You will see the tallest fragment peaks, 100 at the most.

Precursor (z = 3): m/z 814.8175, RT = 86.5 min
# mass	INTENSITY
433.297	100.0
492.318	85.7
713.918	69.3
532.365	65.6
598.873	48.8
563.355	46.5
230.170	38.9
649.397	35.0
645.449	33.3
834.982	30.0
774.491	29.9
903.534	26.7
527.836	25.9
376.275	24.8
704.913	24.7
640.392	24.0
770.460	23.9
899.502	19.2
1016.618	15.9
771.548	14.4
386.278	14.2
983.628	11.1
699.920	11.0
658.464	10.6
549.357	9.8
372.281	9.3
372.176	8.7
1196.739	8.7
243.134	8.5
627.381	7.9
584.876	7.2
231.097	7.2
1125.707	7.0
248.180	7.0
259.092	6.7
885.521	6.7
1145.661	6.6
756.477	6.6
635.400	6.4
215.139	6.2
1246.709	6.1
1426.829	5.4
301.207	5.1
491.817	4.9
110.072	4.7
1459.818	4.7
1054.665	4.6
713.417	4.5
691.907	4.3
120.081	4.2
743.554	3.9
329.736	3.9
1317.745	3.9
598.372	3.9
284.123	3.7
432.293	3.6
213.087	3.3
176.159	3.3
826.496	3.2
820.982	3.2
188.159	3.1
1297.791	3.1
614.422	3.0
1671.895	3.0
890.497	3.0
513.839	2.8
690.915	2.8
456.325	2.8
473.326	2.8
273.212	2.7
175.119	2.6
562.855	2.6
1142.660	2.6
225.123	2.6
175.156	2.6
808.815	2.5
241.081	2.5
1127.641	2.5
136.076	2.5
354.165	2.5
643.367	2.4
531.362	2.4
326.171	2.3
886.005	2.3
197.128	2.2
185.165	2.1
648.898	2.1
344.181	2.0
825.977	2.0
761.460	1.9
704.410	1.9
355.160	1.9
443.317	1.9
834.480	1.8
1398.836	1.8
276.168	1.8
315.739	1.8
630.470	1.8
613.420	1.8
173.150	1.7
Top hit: [+229.1629]-AK[+229.1629]LPDAAATELEELVGK[+229.1629]
Reliability: 99%
Matched intensity: 86% | Residues whose order the peaks leave open: P4-D5
Fragment matches:
m/z 213.087: int PD
m/z 215.139: int EL-28
m/z 225.123: int EL-18
m/z 230.170: intact tag
m/z 231.097: int TE
m/z 241.081: int EE-18
m/z 243.134: int EL
m/z 259.092: int EE
m/z 273.212: a1
m/z 284.123: int PDA
m/z 301.207: b1
m/z 326.171: int LPD
m/z 329.736: b2^2
m/z 344.181: int TEL
m/z 354.165: int ELE-18
m/z 355.160: int PDAA
m/z 372.176: int ELE
m/z 376.275: y1
m/z 386.278: b3^2
m/z 433.297: y2
m/z 492.318: b5^2
m/z 527.836: b6^2
m/z 532.365: y3
m/z 563.355: b7^2
m/z 598.873: b8^2
m/z 630.470: a2
m/z 640.392: b9-18^2
m/z 645.449: y4
m/z 649.397: b9^2
m/z 658.464: b2
m/z 704.913: b10-18^2
m/z 713.918: b10^2
m/z 743.554: a3
m/z 756.477: y5-18
m/z 761.460: b11-18^2
m/z 770.460: b11^2
m/z 771.548: b3
m/z 774.491: y5
m/z 808.815: precursor-18^3
m/z 825.977: b12-18^2
m/z 834.982: b12^2
m/z 885.521: y6-18
m/z 890.497: b13-18^2
m/z 899.502: b13^2
m/z 903.534: y6
m/z 983.628: b5
m/z 1016.618: y7
m/z 1054.665: b6
m/z 1125.707: b7
m/z 1127.641: y8-18
m/z 1145.661: y8
m/z 1196.739: b8
m/z 1246.709: y9
m/z 1297.791: b9
m/z 1317.745: y10
m/z 1398.836: a10
m/z 1426.829: b10
m/z 1459.818: y12
m/z 1671.895: y14

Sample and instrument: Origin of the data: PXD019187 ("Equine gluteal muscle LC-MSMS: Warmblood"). Taxon: Equus caballus. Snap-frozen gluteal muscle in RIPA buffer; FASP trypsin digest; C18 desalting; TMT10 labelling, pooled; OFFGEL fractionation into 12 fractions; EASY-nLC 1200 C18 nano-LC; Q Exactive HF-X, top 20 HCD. The sample: strain: Warmblood; material: gluteus medius muscle; mixed groups: myofibrillar myopathy and control horses in one TMT10 set; extract: RIPA buffer protein extract, tryptic peptides. The peptides result from digestion with trypsin.